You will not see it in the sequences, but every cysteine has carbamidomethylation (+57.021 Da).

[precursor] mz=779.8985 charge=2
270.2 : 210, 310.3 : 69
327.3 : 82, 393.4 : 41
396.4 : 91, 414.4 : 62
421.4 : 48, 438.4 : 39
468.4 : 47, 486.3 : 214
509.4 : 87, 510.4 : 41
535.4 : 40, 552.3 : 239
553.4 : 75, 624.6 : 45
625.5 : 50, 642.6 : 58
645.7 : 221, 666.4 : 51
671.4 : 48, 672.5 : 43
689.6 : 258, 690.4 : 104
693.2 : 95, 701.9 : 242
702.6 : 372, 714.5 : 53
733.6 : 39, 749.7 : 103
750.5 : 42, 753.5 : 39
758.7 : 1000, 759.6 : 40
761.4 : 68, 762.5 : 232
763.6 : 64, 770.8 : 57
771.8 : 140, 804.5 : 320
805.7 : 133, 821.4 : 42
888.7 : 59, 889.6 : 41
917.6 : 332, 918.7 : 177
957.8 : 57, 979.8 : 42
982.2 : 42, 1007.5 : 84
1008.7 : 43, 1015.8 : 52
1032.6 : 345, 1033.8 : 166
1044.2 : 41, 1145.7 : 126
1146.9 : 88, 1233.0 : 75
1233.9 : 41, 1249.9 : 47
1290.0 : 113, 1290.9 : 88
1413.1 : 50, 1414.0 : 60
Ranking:
* (carb)-LLGSLDIDHNQYK	0.85
* none of these	0.15
Calculated monoisotopic mass: 1557.7787 Da
Explained intensity: 53%
Neutral mass: 1557.782 Da
Peak identities:
b2: 270.2
y2: 310.3
b3: 327.3
b4-H2O: 396.4
b4: 414.4
y3-NH3: 421.4
y3: 438.4
b5-H2O: 509.4
y4-NH3: 535.4
y4: 552.3
y4 iso1: 553.4
b6-H2O: 624.6
b6: 642.6
y11++: 645.7
y5-H2O: 671.4
y5: 689.6
y5 iso1: 690.4
y12-H2O++: 693.2
y12++: 701.9
y6: 804.5
y6 iso1: 805.7
y7: 917.6
y7 iso1: 918.7
b9: 1007.5
b9 iso1: 1008.7
y8: 1032.6
y9: 1145.7
y9 iso1: 1146.9
b11: 1249.9
y11: 1290.0
y11 iso1: 1290.9

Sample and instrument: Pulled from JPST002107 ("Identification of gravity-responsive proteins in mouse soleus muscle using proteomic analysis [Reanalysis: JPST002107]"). Organism(s): Mus musculus. The proteins were cleaved with trypsin. Instrument and fragmentation method: LTQ Orbitrap Elite, CID. The fragment scans are low resolution (about ±0.5 m/z).